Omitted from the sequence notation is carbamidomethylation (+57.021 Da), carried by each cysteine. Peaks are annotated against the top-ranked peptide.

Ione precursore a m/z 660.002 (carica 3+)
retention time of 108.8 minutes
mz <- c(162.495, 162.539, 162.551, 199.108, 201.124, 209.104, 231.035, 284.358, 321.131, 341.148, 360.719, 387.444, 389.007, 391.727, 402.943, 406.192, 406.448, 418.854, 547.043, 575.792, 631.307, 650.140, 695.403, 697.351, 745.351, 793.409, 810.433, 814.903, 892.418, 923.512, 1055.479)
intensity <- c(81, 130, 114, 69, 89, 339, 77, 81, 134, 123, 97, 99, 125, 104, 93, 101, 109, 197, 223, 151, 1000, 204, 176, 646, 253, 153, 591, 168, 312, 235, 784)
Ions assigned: {"201.12": "a2", "341.15": "internal-PEN", "406.19": "y4", "631.31": "y6", "697.35": "b6", "745.35": "y7", "793.41": "b7-NH3", "810.43": "b7", "892.42": "y8", "923.51": "b8", "1055.48": "y9"}
Top hit: DLKPENLLYFNPQDGSK - strong
Modifications: none
Formula: C89H136N22O29
Calculated mass: 1976.9844 Da
Explained intensity: 61%
Bond coverage: 7 of 16
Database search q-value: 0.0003
Order taken from the database: D1-N6, P12-Q13, D14-K17

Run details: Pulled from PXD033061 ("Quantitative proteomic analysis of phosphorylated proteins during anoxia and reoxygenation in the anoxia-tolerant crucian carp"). The sample under study is from Carassius carassius. Proteins were digested with trypsin. Instrument = Q Exactive.